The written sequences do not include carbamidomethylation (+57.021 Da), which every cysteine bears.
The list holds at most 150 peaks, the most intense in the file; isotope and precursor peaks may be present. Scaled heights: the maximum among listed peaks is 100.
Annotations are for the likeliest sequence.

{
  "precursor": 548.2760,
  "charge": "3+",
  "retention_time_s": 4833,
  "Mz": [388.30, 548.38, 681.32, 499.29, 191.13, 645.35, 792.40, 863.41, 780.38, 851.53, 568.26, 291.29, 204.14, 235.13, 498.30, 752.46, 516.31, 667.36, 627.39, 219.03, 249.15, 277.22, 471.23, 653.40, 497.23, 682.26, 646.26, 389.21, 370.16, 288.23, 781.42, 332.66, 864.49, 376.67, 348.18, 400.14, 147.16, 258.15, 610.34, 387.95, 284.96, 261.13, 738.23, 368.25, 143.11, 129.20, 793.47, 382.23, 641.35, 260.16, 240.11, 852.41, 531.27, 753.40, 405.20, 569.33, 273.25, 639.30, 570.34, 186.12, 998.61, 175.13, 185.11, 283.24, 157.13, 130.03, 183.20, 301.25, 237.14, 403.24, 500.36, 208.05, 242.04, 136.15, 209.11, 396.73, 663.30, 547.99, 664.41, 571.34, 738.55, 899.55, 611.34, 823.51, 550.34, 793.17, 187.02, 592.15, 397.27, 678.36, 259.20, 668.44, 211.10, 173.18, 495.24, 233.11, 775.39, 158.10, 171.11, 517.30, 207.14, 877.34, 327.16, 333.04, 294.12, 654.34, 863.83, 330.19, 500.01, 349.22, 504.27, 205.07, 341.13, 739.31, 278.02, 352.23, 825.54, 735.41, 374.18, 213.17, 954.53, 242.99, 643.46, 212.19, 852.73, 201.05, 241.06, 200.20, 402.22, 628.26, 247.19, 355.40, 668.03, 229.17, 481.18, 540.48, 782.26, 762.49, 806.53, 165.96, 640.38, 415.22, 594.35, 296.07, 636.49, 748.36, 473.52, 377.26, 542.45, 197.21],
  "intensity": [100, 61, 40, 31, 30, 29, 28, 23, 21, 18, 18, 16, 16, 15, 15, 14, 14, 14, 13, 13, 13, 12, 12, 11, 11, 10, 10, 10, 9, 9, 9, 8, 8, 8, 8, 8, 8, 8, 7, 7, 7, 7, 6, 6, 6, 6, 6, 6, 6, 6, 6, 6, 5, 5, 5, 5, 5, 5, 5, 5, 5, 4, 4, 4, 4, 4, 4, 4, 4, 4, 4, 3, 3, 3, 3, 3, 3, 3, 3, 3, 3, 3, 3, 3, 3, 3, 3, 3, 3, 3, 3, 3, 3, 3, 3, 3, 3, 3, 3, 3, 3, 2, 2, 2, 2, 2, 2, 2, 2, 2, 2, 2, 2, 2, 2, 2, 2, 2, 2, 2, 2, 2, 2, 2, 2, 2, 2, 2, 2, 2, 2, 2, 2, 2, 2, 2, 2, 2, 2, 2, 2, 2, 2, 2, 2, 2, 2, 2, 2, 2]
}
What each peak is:
* 147.16 = y1 +K
* 204.14 = y2 +G
* 291.29 = y3 +S
* 388.30 = y4 +P
* 516.31 = y5 +Q
* 645.35 = y6 +E
* 792.40 = y7 +F
* 863.41 = y8 +A
* 211.10 = b2 +LP
* 348.18 = b3 +H
* 495.24 = b4 +F
* 610.34 = b5 +D
* 681.32 = b6 +A
* 780.38 = b7 +V
* 851.53 = b8 +A
* 998.61 = b9 +F
* 370.16 = y4-H2O
* 498.30 = y5-H2O
* 627.39 = y6-H2O
* 183.20 = a2
* 653.40 = a6
* 499.29 = y5-NH3 or b9²⁺
* 389.21 = y4+i
* 611.34 = b5+i
* 628.26 = y6-H2O+i
* 646.26 = y6+i
* 682.26 = b6+i
* 781.42 = b7+i
* 852.41 = b8+i
Suggested sequence: LPHFDAVAFEQPSGK
ID confidence: very strong, 99%
PTMs: none | Chemical formula: C76H111N19O22 | Monoisotopic mass: 1641.8151 Da | Error: -5.4 ppm | Matched intensity: 44% | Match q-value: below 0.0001 | Source protein: Glucosylceramidase (AB1Y20_005708, A0AB34J2U4) | Location: 604-618 | Precursor neutral mass: 1641.806 Da | Order taken from the database: L1-P2

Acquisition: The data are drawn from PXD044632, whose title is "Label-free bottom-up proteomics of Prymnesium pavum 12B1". This one is from Prymnesium parvum. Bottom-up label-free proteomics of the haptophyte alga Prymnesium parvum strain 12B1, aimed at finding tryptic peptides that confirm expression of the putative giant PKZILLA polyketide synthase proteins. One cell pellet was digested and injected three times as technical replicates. Sample conditions: strain: 12B1; material: lyophilized cell pellet; extract: tryptic peptides (urea/SDS lysate). Proteins were proteolysed with trypsin. Data were collected with HCD fragmentation on Orbitrap Fusion. Fragment tolerance: 0.5 m/z.